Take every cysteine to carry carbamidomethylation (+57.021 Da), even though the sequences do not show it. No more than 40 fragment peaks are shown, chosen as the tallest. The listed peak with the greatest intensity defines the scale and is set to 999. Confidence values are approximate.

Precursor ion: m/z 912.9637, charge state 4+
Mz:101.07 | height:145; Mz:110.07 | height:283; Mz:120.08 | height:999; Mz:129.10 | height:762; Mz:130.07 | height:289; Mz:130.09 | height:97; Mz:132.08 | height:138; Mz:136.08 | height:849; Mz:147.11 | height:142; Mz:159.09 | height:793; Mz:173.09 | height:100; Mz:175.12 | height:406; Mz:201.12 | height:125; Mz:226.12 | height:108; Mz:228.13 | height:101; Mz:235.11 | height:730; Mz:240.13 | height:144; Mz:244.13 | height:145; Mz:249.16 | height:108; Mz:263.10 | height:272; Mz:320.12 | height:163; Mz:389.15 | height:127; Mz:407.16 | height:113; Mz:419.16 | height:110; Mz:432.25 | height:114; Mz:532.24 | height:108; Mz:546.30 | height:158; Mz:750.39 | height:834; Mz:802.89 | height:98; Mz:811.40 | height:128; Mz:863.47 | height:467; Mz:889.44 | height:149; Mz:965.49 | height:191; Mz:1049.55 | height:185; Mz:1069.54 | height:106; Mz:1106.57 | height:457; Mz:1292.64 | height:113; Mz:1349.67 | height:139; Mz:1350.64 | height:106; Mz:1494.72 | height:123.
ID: DFGSFDKFKEKLTAASVGVQGSGWGWLGFNKER [fairly confident, 90%]
Formula: C168H246N44O48
Monoisotopic mass: 3647.8161 Da
Matched intensity: 64%
Protein match: Superoxide dismutase [Mn], mitochondrial (SOD2, P04179)
Species: Homo sapiens
Order not shown by the fragments: D1-F2, F5-V17, G18-V19, Q20-S22, G23-W24, G28-F29, N30-E32
Peak identities: 175.12 y1; 546.30 y4; 750.39 y6; 863.47 y7; 1049.55 y8; 1106.57 y9; 1349.67 y11; 811.40 y14++; 889.44 y16++; 263.10 b2; 320.12 b3; 407.16 b4; 802.89 y14-NH3++; 389.15 b4-H2O; 1069.54 b20-H2O++; 235.11 a2; 173.09 int. TA; 228.13 int. VQ; 244.13 int. DK; 101.07 immonium Q; 120.08 immonium F; 159.09 immonium W

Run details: This one is from Homo sapiens. Conditions of this sample: material: primary fibroblasts; treatment: untreated control; extract: cytoplasmic fraction; method: LC-MS/MS data-dependent, Q Exactive, label-free. Proteins were cut into peptides with trypsin. The data were collected using HCD fragmentation.